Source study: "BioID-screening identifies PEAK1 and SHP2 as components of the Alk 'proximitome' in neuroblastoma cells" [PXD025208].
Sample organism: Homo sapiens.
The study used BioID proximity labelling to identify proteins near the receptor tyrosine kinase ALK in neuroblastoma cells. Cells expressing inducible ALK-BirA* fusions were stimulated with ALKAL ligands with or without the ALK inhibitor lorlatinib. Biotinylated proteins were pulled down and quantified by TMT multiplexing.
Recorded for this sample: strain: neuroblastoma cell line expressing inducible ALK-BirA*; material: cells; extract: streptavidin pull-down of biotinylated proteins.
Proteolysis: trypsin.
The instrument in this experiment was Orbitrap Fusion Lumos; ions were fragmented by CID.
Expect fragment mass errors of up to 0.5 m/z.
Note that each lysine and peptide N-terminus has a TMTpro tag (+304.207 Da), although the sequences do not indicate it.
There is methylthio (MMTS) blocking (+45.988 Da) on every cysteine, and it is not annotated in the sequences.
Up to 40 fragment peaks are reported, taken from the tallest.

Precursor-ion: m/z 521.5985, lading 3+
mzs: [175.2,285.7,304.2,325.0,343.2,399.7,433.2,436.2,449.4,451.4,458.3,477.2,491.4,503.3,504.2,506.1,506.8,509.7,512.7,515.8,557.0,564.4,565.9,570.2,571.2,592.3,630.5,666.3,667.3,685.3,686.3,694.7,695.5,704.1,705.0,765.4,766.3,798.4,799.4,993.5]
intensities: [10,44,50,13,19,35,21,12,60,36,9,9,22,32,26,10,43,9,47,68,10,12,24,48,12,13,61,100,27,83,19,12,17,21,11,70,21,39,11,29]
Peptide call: MTEVLDHEER
Est. probability: 0.99
Mods: only the fixed ones
Molecular formula: C59[13C]7H108N16[15N]2O23S
Mass error: +0.4 ppm
Bonds covered: 8 of 9
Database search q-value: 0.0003
Protein: Tuftelin-interacting protein 11 (TFIP11, Q9UBB9)
Residues: 359-368
Precursor neutral mass: 1561.774 Da
Assigned peaks: 175.2 y(1), 304.2 y(2), 433.2 y(3), 570.2 y(4), 285.7 y(4)++, 685.3 y(5), 343.2 y(5)++, 798.4 y(6), 399.7 y(6)++, 449.4 y(7)++, 564.4 y(9)++, 436.2 b(1), 666.3 b(3), 765.4 b(4), 993.5 b(6), 565.9 b(7)++, 630.5 b(8)++, 694.7 b(9)++, 557.0 b(7)-H2O++, 515.8 p-H2O+++, 571.2 y(4) 13C, 667.3 b(3) 13C, 686.3 y(5) 13C, 766.3 b(4) 13C, 799.4 y(6) 13C